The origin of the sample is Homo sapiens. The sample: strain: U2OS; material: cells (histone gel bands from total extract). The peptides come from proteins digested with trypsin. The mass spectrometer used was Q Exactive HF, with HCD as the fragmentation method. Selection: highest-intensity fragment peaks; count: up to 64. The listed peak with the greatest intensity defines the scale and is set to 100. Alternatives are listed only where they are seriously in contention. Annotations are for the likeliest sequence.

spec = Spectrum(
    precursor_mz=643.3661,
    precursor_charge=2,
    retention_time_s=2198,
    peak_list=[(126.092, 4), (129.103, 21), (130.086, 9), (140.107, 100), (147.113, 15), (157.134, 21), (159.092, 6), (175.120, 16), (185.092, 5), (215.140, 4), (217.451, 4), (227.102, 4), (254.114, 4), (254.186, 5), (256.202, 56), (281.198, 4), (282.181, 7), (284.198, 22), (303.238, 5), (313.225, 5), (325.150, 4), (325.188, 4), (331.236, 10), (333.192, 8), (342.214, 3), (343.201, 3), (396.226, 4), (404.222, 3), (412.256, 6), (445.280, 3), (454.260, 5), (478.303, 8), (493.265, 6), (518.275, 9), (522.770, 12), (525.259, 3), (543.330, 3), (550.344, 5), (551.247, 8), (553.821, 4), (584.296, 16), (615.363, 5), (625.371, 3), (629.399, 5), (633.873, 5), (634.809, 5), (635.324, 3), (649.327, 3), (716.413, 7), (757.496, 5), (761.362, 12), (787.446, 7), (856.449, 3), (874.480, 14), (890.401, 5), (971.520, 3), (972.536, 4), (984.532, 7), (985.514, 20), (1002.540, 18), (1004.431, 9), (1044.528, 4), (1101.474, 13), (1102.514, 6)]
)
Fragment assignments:
| m/z | ion |
|---|---|
| 147.11 | y1 |
| 331.24 | y2 |
| 478.30 | y3 |
| 615.36 | y4 |
| 716.41 | y5 |
| 787.45 | y6 |
| 874.48 | y7 |
| 1002.54 | y8 |
| 284.20 | b2 |
| 412.26 | b3 |
| 129.10 | y1-H2O |
| 130.09 | y1-NH3 |
| 313.23 | y2-H2O |
| 984.53 | y8-H2O |
| 985.51 | y8-NH3 |
| 493.27 | y8-NH3++ |
| 157.13 | a1 |
| 256.20 | a2 |
Call: K[+56.0262]VQSATHFK[+56.0262]K, 0.90
Modified residues: propionylation on K1 and propionylation on K9
Monoisotopic mass: 1284.7190 Da
Mass error: -1.1 ppm
Share of listed intensity explained: 42%
Measured neutral mass: 1284.718 Da